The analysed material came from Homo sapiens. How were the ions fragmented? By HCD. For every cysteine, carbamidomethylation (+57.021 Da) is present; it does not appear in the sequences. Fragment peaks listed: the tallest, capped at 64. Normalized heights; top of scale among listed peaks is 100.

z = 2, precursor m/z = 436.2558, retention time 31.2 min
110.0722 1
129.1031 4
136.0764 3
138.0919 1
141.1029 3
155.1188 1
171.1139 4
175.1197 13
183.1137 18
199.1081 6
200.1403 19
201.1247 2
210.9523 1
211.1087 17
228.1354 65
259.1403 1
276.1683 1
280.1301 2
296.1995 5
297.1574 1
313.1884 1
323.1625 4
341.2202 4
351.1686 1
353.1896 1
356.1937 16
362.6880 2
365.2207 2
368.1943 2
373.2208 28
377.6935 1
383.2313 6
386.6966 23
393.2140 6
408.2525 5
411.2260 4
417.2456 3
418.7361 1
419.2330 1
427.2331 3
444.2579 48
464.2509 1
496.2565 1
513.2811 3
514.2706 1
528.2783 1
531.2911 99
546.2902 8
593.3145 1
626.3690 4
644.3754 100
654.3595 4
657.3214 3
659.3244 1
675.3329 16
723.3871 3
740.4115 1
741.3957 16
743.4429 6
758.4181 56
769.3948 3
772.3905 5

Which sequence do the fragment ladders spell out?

From precursor m/z 436.2558 and charge 2+, the neutral mass comes to 870.497 Da.

y fragments, read from the C-terminus, starting with one water and one proton (19.018):
y1 175.1197: +156.1019 = R
y2 276.1683: +101.0486 = T
y3 373.2208: +97.0525 = P
y4 444.2579: +71.0371 = A
y5 531.2911: +87.0332 = S
y6 644.3754: +113.0843 = L/I
y7 758.4181: +114.0427 = N
Going from the last y ion to the whole peptide (MH+): 113.09 = L/I

b series, N-terminal residue first, counted from a proton (1.007):
b2 228.1354: +227.1281 = a mass that would fit A + R, or L/I + N, or Q + V
b3 341.2202: +113.0848 = L/I

The assignment is INLSAPTR, and calculation gives its mass as 870.492 Da. The masses do not tell L from I, so that choice is not read from the ladders.

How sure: very strong, 99%
Fragment matches:
  175.1197 y1
  276.1683 y2
  373.2208 y3
  444.2579 y4
  531.2911 y5
  644.3754 y6
  758.4181 y7
  228.1354 b2
  341.2202 b3
  259.1403 y2-NH3
  356.1937 y3-NH3
  427.2331 y4-NH3
  513.2811 y5-H2O
  626.3690 y6-H2O
  740.4115 y7-H2O
  741.3957 y7-NH3
  211.1087 b2-NH3
  411.2260 b4-NH3
  200.1403 a2
  171.1139 internal PT-CO
  183.1137 internal LS-H2O
  199.1081 internal PT
  201.1247 internal LS